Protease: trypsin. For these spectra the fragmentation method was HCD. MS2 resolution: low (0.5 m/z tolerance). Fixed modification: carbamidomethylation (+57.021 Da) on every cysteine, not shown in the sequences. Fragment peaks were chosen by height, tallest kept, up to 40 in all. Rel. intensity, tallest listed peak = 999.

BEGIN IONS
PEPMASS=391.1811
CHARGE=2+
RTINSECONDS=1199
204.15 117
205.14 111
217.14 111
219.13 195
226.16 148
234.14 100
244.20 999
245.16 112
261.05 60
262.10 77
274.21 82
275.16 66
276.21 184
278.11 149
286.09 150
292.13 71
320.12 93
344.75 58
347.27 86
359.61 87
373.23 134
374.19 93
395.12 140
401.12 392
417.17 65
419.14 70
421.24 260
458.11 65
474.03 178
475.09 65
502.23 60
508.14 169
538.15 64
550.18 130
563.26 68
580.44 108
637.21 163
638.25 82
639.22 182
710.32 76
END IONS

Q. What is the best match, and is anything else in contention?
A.
#1 M[+15.9949]AGFDPK, probability 0.98

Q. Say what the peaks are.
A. y2 at 244.20; y5 at 563.26; b2 at 219.13; b3 at 276.21; b5 at 538.15; y2-H2O at 226.16

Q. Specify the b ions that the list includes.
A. b2, b3 and b5.

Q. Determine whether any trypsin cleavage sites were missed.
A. Count: 0.

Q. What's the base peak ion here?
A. m/z 244.20: y2, the last 2 residues (PK), charge 1+.